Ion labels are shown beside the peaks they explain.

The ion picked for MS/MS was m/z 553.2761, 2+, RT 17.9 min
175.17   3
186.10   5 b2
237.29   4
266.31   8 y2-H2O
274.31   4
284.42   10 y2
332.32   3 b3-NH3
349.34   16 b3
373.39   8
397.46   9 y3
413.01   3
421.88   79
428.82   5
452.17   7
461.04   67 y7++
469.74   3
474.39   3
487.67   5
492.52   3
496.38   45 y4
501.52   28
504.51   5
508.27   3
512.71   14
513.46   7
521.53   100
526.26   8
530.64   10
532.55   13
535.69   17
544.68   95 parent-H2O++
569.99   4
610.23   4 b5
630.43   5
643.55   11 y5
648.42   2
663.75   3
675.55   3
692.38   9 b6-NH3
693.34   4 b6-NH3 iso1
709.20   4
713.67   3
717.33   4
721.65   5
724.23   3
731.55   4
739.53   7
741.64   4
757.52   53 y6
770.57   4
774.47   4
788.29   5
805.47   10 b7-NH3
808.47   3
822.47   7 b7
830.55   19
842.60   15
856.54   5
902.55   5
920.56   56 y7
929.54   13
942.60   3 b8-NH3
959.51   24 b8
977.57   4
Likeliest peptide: NAYNM(ox)VLHK
Estimated confidence: 99%
Calculated mass: 1104.5386 Da; Mass error: -0.9 ppm; Matched intensity: 49%; Bond coverage: 7 of 8; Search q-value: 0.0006; Neutral mass: 1104.538 Da

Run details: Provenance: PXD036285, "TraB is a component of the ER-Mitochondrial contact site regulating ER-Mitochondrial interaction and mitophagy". The specimen is from Arabidopsis thaliana. Experimental condition: material: cell suspension culture; strain: PSB-D. Protease: trypsin. The peptides were measured on LTQ Orbitrap Velos. The fragment scans are low resolution (about ±0.5 m/z).